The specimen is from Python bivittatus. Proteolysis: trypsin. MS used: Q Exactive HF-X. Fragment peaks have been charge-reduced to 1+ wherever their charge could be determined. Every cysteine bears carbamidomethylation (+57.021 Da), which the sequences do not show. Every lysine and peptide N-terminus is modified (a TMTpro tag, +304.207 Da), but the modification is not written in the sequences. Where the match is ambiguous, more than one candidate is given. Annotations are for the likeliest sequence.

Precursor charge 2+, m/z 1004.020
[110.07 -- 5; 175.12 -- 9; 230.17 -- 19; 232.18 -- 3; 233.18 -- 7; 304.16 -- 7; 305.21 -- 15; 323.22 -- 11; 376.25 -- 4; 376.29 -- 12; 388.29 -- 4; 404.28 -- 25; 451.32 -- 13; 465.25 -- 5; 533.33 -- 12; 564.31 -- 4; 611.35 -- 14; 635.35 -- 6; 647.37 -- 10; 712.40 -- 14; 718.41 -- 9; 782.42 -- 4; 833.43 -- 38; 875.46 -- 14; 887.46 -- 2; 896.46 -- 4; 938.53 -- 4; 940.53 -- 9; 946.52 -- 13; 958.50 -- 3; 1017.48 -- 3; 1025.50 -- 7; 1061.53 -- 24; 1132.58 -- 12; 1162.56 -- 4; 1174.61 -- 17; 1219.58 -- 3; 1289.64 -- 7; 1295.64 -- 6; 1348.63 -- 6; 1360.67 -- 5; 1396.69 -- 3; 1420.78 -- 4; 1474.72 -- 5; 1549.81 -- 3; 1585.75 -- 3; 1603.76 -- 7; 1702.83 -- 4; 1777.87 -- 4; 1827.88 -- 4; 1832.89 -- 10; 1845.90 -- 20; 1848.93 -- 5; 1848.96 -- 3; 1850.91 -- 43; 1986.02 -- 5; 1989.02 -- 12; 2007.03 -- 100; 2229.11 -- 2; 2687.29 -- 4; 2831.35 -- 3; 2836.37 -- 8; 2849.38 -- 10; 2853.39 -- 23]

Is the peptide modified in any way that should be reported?
No.

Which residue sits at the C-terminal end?
The residue is lysine (K).

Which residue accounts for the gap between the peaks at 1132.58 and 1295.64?
Peak-to-peak difference 163.06; matches tyrosine (Y), residue mass 163.06.

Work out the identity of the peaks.
* 451.32 = y(1)
* 611.35 = y(2)
* 712.40 = y(3)
* 875.46 = y(4)
* 1061.53 = y(6)
* 1174.61 = y(7)
* 1289.64 = y(8)
* 1360.67 = y(9)
* 1474.72 = y(10)
* 1603.76 = y(11)
* 404.28 = b(1)
* 533.33 = b(2)
* 647.37 = b(3)
* 718.41 = b(4)
* 833.43 = b(5)
* 946.52 = b(6)
* 1132.58 = b(8)
* 1295.64 = b(9)
* 1396.69 = b(10)
* 1585.75 = y(11)-H2O
* 376.29 = a(1)
* 2007.03 = precursor
* 305.21 = intact tag

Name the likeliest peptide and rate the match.
1. VENADIGEYTCK, probability 99%